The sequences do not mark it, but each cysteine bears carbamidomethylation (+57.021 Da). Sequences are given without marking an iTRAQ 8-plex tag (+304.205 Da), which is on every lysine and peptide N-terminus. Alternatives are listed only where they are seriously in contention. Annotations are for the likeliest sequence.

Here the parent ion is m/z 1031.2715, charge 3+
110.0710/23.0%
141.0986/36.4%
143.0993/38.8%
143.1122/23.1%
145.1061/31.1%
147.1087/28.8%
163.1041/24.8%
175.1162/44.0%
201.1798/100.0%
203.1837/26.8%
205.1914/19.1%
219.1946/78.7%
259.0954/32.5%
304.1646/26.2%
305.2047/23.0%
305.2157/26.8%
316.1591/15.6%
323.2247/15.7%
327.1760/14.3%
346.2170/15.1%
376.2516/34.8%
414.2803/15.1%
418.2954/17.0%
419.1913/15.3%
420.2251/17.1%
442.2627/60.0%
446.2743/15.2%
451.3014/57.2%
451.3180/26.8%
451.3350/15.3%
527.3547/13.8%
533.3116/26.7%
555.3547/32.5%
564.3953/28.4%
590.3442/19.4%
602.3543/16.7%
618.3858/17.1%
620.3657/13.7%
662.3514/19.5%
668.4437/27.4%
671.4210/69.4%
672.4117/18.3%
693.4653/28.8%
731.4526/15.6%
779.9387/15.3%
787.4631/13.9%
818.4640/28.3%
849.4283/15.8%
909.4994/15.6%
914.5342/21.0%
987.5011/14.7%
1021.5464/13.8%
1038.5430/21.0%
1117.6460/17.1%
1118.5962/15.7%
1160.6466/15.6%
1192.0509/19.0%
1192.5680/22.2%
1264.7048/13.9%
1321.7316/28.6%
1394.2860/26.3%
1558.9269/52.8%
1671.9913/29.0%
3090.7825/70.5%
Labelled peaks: 451.3180 [y1 +K], 564.3953 [y2 +I], 1038.5430 [y6], 1321.7316 [y9 +GIL], 555.3547 [b2 +HL], 668.4437 [b3 +I], 1558.9269 [b8], 1671.9913 [b9 +I], 914.5342 [b11^2 +VG], 1264.7048 [b17^2], 1021.5464 [y6-NH3], 414.2803 [a1], 527.3547 [a2], 110.0710 [immonium H]
Proposed peptide: HLILKDDDIVGILETDEIK
Estimated confidence: 0.99
Elemental formula: C118[13C]21H235N32[15N]3O42; Error: -0.6 ppm; Neutral mass: 3090.793 Da

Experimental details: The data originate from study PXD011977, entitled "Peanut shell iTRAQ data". Sample: Arachis hypogaea. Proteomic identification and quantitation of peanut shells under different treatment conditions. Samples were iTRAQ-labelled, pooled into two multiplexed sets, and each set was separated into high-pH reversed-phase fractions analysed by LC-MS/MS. Recorded for this sample: run type: fraction series; material: shell; extract: high-pH reversed-phase peptide fraction; itraq channels: mixed treatment conditions. Digestion protease: trypsin. Source instrument: TripleTOF 5600.